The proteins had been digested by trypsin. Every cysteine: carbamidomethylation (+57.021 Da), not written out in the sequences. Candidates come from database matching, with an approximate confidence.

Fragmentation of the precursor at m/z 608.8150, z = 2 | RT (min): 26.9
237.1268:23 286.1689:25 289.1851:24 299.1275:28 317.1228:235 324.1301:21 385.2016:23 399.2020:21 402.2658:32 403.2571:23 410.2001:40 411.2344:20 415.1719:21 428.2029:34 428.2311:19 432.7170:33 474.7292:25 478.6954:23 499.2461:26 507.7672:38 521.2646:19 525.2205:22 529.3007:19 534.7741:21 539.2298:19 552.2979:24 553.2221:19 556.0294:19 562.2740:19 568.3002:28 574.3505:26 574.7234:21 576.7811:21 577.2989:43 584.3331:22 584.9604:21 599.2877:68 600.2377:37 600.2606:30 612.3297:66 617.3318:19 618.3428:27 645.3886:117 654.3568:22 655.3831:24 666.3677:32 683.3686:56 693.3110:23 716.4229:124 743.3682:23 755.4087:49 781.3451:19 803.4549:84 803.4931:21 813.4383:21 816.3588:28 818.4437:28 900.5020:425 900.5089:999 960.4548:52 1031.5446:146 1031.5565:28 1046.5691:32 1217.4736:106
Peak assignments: y10 = 900.5089, b3 = 317.1228, y8 = 716.4229, y7 = 645.3886, y9 = 803.4549, y11-NH3(2+) = 507.7672, y4 = 402.2658, y11 = 1031.5565, int(PSAATA) = 499.2461, y6 = 574.3505, y3 = 289.1851
Candidate: NAMPSAATALAAK (prob. 0.99)
Modified residues: none
Elemental formula: C51H89N15O17S
Matched intensity: 46%
Cleavages seen: 8 of 12
Residues whose order the peaks leave open: N1-A2, T8-A9, A11-K13